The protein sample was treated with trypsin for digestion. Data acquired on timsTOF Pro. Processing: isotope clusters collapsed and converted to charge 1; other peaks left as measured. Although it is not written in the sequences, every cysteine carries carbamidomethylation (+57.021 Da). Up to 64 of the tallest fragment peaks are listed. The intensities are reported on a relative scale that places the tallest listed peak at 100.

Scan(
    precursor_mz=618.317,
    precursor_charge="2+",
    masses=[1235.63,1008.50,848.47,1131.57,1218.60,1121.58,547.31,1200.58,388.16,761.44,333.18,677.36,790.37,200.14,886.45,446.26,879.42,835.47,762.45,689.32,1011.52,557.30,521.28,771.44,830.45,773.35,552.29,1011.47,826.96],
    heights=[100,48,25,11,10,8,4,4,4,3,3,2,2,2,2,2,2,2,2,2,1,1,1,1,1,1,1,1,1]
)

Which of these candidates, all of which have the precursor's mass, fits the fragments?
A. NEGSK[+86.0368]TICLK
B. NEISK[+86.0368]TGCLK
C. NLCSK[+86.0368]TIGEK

C, NLCSK[+86.0368]TIGEK.

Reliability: 0.90
What each peak is: 200.14 is a2 | 333.18 is y3 | 388.16 is b3 | 446.26 is y4 | 547.31 is y5 | 552.29 is y9-H2O^2 | 689.32 is b5 | 761.44 is y6 | 773.35 is b6-NH3 | 790.37 is b6 | 830.45 is y7-H2O | 848.47 is y7 | 1008.50 is y8 | 1121.58 is y9 | 1235.63 is prec